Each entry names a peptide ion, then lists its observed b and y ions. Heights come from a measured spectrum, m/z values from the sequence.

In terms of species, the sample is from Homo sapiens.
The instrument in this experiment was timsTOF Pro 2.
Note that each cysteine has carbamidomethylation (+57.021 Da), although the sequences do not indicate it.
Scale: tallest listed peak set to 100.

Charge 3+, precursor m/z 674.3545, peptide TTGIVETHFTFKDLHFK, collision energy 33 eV
203.103 73 b2
260.124 47 b3
294.181 59 y2
373.208 18 b4
431.240 100 y3
544.275 87 b10 2+
544.324 95 y4
591.819 36 y9 2+
659.351 50 y5
660.348 76 y10 2+
710.872 45 y11 2+
739.370 78 b13 2+
775.394 79 y12 2+
787.446 28 y6
824.928 96 y13 2+
881.470 14 y14 2+
909.981 17 y15 2+
934.515 73 y7
960.504 63 y16 2+
1035.562 14 y8
1182.631 13 y9
1319.690 65 y10
1420.737 13 y11

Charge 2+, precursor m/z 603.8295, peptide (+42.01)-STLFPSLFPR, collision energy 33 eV
231.098 19 b2
344.182 63 b3
419.240 9 y3
491.250 10 b4
619.356 50 y5
716.409 100 y6
863.477 45 y7
976.561 39 y8

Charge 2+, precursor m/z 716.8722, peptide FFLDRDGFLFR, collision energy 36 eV
295.144 94 b2
322.187 41 y2
408.228 100 b3
639.361 38 y5
679.356 16 b5
754.388 51 y6
794.383 48 b6
851.405 32 b7
998.473 49 b8
1025.516 87 y8
1111.557 57 b9
1258.625 36 b10

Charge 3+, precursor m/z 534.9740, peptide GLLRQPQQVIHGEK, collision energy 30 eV
276.155 56 y2
333.177 43 y3
397.238 13 b7 2+
440.298 86 b4
461.267 55 b8 2+
470.236 71 y4
518.283 46 y9 2+
568.357 100 b5
583.320 76 y5
660.363 24 y11 2+
682.388 56 y6
716.905 45 y12 2+
793.468 62 b7
810.447 34 y7
921.526 26 b8
1163.617 23 y10

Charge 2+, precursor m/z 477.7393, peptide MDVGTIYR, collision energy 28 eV
346.143 21 b3
451.266 18 y3
504.212 18 b5
552.314 100 y4
609.336 46 y5
708.404 38 y6
823.431 45 y7

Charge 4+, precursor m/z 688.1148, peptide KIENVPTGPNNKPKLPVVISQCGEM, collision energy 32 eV
279.101 79 y2
371.229 98 b3
584.340 85 b5
624.212 16 y5
646.852 93 b12 2+
711.244 72 y6
782.441 16 b7
815.967 69 b15 2+
864.494 54 b16 2+
914.028 69 b17 2+
963.562 59 b18 2+
1020.104 100 b19 2+
1063.620 67 b20 2+
1127.650 69 b21 2+
1164.601 20 b11
1360.696 16 y12

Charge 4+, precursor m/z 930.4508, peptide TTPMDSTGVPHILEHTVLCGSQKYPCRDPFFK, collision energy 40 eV
203.103 54 b2
294.181 71 y2
431.196 100 b4
441.250 28 y3
538.302 37 y4
615.292 43 y9 2+
808.891 25 b15 2+
895.411 34 y14 2+
1066.514 32 y8
1120.541 31 y18 2+
1229.577 46 y9
1241.604 54 y20 2+
1415.202 25 y23 2+

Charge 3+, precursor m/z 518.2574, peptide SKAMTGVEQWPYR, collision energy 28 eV
338.178 15 b7 2+
338.182 16 y2
375.190 52 y5 2+
418.212 15 b4
435.235 57 y3
519.260 12 b5
576.281 18 b6
621.314 100 y4
675.349 33 b7
733.366 7 y12 2+
749.373 26 y5
804.392 20 b8
878.416 28 y6
932.451 25 b9